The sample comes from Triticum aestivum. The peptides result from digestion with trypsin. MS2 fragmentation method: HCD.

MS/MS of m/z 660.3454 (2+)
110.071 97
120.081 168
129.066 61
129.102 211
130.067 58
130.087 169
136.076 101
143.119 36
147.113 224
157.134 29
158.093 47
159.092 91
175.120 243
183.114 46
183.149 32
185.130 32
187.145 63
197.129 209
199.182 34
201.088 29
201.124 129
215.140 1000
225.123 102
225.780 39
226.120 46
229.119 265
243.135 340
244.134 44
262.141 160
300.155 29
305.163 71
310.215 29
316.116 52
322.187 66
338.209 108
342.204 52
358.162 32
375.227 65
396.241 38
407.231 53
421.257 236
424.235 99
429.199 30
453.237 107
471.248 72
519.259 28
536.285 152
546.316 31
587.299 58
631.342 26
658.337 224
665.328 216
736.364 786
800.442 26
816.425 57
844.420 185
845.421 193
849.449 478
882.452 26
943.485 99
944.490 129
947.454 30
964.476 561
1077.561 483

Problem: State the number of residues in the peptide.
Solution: 11 residues.

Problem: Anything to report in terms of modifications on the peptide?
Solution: No.

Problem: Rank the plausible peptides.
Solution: EILDIAEDVFR, probability 99%

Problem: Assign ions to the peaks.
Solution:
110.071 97 n/a
120.081 168 imm. F
129.066 61 n/a
129.102 211 n/a
130.067 58 n/a
130.087 169 n/a
136.076 101 n/a
143.119 36 n/a
147.113 224 n/a
157.134 29 internal IA-CO
158.093 47 y1-NH3
159.092 91 n/a
175.120 243 y1
183.114 46 n/a
183.149 32 n/a
185.130 32 internal IA
187.145 63 n/a
197.129 209 n/a
199.182 34 n/a
201.088 29 internal AE
201.124 129 internal LD-CO
215.140 1000 a2
225.123 102 b2-H2O
225.780 39 n/a
226.120 46 n/a
229.119 265 internal LD
243.135 340 b2
244.134 44 n/a
262.141 160 n/a
300.155 29 internal DIA
305.163 71 y2-NH3
310.215 29 n/a
316.116 52 internal AED
322.187 66 y2
338.209 108 b3-H2O
342.204 52 internal ILD
358.162 32 n/a
375.227 65 n/a
396.241 38 n/a
407.231 53 n/a
421.257 236 y3
424.235 99 n/a
429.199 30 internal DIAE
453.237 107 b4-H2O
471.248 72 b4
519.259 28 y4-NH3
536.285 152 y4
546.316 31 n/a
587.299 58 n/a
631.342 26 n/a
658.337 224 n/a
665.328 216 y5
736.364 786 y6
800.442 26 n/a
816.425 57 n/a
844.420 185 n/a
845.421 193 n/a
849.449 478 y7
882.452 26 n/a
943.485 99 n/a
944.490 129 n/a
947.454 30 y8-NH3
964.476 561 y8
1077.561 483 y9

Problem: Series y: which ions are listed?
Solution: y1, y2, y3, y4, y5, y6, y7, y8 and y9.